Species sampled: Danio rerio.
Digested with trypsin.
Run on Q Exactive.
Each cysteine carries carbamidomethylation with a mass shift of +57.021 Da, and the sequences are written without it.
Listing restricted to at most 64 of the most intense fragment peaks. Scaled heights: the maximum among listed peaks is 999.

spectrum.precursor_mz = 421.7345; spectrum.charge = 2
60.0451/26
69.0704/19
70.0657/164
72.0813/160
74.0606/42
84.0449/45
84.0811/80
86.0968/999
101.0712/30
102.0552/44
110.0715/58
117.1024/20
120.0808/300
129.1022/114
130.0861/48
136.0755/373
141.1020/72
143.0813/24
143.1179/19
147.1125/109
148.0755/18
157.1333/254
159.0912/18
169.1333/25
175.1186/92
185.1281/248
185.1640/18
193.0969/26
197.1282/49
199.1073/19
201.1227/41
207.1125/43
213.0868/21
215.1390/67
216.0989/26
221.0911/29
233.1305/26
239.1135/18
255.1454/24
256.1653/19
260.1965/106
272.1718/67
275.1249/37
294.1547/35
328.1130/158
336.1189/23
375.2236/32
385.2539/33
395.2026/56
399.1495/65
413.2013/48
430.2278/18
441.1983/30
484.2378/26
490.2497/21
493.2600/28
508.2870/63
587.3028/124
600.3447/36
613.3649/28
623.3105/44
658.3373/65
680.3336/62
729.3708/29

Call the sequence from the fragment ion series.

Neutral mass 841.454 Da (precursor m/z 421.7345, 2+).

y ions read from the C-terminal end; the starting point is water plus a proton (19.018):
y1 147.1125: +128.0947 = K
y2 260.1965: +113.0840 = L/I
y3 375.2236: +115.0271 = D
y4 490.2497: +115.0261 = D
y5 587.3028: +97.0531 = P
y6 658.3373: +71.0345 = A
y7 729.3708: +71.0335 = A
The last y ion falls 113.09 short of MH+, which corresponds to L/I

Here is the b series, read from the N-terminus and starting from a proton (1.007):
b2 185.1281: +184.1208 = a gap (could be A + L/I, in either order)
b3 256.1653: +71.0372 = A

The peptide comes out as LAAPDDIK, calculated mass 841.455 Da. Caveat: nothing in these steps tells L from I.

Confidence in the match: 0.99
Ion assignments: 147.1125 y1, 260.1965 y2, 375.2236 y3, 490.2497 y4, 587.3028 y5, 294.1547 y5^2, 658.3373 y6, 729.3708 y7, 185.1281 b2, 256.1653 b3, 129.1022 y1-18, 130.0861 y1-17, 157.1333 a2, 143.0813 int AA, 213.0868 int PD, 328.1130 int PDD, 399.1495 int APDD, 441.1983 int PDDI, 70.0657 imm P, 84.0811 imm K-17, 86.0968 imm L/I